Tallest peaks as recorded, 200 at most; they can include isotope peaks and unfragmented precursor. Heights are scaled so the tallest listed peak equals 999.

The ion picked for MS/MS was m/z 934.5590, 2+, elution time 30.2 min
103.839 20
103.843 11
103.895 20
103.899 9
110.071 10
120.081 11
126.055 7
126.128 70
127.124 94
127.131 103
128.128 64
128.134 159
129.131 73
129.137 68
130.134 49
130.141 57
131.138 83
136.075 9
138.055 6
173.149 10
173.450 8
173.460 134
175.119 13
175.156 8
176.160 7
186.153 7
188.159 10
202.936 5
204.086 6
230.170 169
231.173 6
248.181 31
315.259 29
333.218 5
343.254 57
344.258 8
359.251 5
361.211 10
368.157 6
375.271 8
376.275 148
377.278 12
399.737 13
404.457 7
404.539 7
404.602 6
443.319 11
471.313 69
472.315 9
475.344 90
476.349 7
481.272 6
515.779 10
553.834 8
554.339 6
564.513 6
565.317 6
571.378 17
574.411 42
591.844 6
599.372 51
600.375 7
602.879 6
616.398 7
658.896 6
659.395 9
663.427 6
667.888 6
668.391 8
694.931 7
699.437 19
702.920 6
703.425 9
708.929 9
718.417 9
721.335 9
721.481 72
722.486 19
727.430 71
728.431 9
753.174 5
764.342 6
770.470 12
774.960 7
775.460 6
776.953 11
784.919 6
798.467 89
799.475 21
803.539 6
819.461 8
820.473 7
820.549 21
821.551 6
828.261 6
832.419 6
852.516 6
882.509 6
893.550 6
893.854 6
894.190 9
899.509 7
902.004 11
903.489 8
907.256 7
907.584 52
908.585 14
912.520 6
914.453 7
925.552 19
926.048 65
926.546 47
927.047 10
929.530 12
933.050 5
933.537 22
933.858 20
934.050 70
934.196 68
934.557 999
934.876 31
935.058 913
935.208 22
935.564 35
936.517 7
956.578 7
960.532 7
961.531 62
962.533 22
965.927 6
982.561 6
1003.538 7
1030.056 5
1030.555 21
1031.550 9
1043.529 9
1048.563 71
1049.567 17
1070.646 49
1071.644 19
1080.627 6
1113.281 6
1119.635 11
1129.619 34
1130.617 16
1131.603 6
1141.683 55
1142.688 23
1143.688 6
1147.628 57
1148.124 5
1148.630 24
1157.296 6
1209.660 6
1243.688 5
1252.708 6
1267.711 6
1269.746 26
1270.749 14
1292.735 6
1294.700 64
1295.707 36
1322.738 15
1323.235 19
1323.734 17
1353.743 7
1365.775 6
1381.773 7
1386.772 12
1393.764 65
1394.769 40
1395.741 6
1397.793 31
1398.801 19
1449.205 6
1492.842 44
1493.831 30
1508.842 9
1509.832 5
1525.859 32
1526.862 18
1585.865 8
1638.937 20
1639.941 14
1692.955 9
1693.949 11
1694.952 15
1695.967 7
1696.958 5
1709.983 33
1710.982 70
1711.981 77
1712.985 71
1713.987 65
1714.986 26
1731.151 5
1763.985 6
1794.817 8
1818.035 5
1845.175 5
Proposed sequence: [TMT6plex]-LQQQAYSVFVVK[TMT6plex], probability 99%
Modified residues: a TMT 6/10/11-plex tag on the N-terminus and a TMT 6/10/11-plex tag on K12
Theoretical neutral mass: 1867.0973 Da
Intensity explained: 76%
Bonds covered: 11 of 11
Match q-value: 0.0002
Source protein: Ataxin-3-like protein (ATXN3L, Q9H3M9)
Residues: 155-166
Taxon: Homo sapiens
Order not shown by the fragments: none
Peak assignments:
- 120.081: imm. F
- 126.128: tag reporter
- 127.124: tag reporter
- 127.131: tag reporter
- 128.128: tag reporter
- 128.134: tag reporter
- 129.131: tag reporter
- 129.137: tag reporter
- 130.134: tag reporter
- 130.141: tag reporter
- 131.138: tag reporter
- 136.075: imm. Y
- 230.170: intact tag
- 231.173: intact tag isotope
- 315.259: a1
- 343.254: b1
- 344.258: b1 isotope
- 359.251: y1-NH3
- 376.275: y1
- 377.278: y1 isotope
- 443.319: a2
- 471.313: b2
- 472.315: b2 isotope
- 475.344: y2
- 476.349: y2 isotope
- 571.378: a3
- 574.411: y3
- 599.372: b3
- 600.375: b3 isotope
- 699.437: a4
- 721.481: y4
- 722.486: y4 isotope
- 727.430: b4
- 728.431: b4 isotope
- 770.470: a5
- 798.467: b5
- 799.475: b5 isotope
- 820.549: y5
- 821.551: y5 isotope
- 907.584: y6
- 908.585: y6 isotope
- 925.552: precursor-H2O(2+)
- 926.048: precursor-NH3(2+)
- 926.546: precursor-NH3(2+) isotope
- 927.047: precursor-NH3(2+) 2nd isotope
- 933.537: a6
- 934.557: precursor(2+)
- 935.058: precursor(2+) isotope
- 935.564: precursor(2+) 2nd isotope
- 961.531: b6
- 962.533: b6 isotope
- 1030.555: b7-H2O
- 1031.550: b7-H2O isotope
- 1048.563: b7
- 1049.567: b7 isotope
- 1070.646: y7
- 1071.644: y7 isotope
- 1119.635: a8
- 1129.619: b8-H2O
- 1130.617: b8-H2O isotope
- 1141.683: y8
- 1142.688: y8 isotope
- 1143.688: y8 2nd isotope
- 1147.628: b8
- 1148.630: b8 isotope
- 1252.708: y9-NH3
- 1269.746: y9
- 1270.749: y9 isotope
- 1294.700: b9
- 1295.707: b9 isotope
- 1365.775: a10
- 1393.764: b10
- 1394.769: b10 isotope
- 1397.793: y10
- 1398.801: y10 isotope
- 1492.842: b11
- 1508.842: y11-NH3
- 1525.859: y11
- 1526.862: y11 isotope

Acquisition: The sample was taken from Homo sapiens. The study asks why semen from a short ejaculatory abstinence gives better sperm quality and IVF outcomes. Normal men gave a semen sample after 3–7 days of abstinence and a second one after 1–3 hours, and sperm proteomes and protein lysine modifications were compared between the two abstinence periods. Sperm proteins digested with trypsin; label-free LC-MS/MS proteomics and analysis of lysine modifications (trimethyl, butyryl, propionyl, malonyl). Sample details: material: sperm from semen; clinical group: normal. The protein sample was treated with trypsin for digestion. MS2 spectra: HCD, acquired on Orbitrap Fusion.